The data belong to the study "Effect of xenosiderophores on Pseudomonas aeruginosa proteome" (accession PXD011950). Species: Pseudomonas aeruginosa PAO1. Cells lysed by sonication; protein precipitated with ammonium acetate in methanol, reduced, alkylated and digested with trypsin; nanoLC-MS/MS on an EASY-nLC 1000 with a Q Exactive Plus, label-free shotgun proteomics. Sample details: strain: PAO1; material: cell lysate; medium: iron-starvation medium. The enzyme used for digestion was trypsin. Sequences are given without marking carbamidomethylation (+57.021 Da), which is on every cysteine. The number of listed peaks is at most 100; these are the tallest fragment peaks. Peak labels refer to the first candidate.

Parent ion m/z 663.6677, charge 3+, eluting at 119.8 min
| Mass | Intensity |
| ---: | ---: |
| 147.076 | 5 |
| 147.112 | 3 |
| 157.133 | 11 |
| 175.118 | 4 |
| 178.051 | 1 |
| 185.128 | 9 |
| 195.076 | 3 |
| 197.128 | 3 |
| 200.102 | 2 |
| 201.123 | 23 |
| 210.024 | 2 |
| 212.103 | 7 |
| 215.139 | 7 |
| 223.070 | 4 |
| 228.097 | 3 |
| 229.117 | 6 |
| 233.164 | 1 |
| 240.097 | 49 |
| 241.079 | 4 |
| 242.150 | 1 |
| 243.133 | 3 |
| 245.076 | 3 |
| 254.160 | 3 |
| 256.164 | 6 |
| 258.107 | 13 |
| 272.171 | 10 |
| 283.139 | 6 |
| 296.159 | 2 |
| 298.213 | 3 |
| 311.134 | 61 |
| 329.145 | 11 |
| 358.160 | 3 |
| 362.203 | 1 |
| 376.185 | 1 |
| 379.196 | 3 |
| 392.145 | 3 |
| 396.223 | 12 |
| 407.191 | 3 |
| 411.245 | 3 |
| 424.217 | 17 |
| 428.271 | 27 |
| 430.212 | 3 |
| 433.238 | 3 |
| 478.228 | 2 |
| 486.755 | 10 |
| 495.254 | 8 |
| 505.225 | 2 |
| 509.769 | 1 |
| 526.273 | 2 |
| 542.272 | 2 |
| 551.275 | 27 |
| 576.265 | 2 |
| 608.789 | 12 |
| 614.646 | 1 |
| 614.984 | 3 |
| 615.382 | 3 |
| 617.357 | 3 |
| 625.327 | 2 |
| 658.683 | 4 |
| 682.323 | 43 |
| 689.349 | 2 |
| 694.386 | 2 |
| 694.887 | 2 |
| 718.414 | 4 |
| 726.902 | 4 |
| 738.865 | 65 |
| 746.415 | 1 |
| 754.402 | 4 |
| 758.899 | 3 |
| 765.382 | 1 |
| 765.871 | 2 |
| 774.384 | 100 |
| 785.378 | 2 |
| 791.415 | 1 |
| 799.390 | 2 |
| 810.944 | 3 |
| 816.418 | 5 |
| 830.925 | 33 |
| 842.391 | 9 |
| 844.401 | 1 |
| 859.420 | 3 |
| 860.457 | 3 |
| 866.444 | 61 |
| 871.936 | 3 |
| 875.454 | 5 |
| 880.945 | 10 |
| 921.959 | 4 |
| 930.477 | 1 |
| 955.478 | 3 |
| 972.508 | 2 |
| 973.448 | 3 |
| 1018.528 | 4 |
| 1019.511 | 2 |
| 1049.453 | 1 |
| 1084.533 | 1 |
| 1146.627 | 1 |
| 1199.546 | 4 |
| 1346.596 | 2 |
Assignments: 175.118 -> y1 +R; 272.171 -> y2 +P; 428.271 -> y3 +R; 859.420 -> y7; 430.212 -> y7²⁺; 972.508 -> y8 +L; 486.755 -> y8²⁺; 551.275 -> y9²⁺ +E; 608.789 -> y10²⁺ +D; 682.323 -> y11²⁺ +F; 738.865 -> y12²⁺ +L; 774.384 -> y13²⁺ +A; 830.925 -> y14²⁺ +L; 866.444 -> y15²⁺ +A; 930.477 -> y16²⁺ +Q; 258.107 -> b2 +EQ; 329.145 -> b3 +A; 254.160 -> y2-H2O; 411.245 -> y3-NH3; 526.273 -> y4-NH3; 785.378 -> y6-NH3; 842.391 -> y7-NH3; 955.478 -> y8-NH3; 542.272 -> y9-H2O²⁺; 1199.546 -> y10-NH3; 765.382 -> y13-H2O²⁺; 765.871 -> y13-NH3²⁺; 921.959 -> y16-NH3²⁺; 240.097 -> b2-H2O; 241.079 -> b2-NH3; 311.134 -> b3-H2O; 424.217 -> b4-H2O; 495.254 -> b5-H2O; 157.133 -> internal AL-CO; 185.128 -> internal AL; 200.102 -> internal QA; 215.139 -> internal EL-CO; 243.133 -> internal EL; 245.076 -> internal DE; 256.164 -> internal ALA; 298.213 -> internal LAL; 358.160 -> internal DEL; 376.185 -> internal LFD; 392.145 -> internal FDE; 505.225 -> internal LFDE
Possible identities: {"EQALALFDELGCVDRPR": "99%"}
Formula: C85H137N25O28S
Precursor error: +1.4 ppm
Bond coverage: 13 of 16
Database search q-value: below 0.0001
Taxon: Pseudomonas aeruginosa
Residues whose order the peaks leave open: G11-D14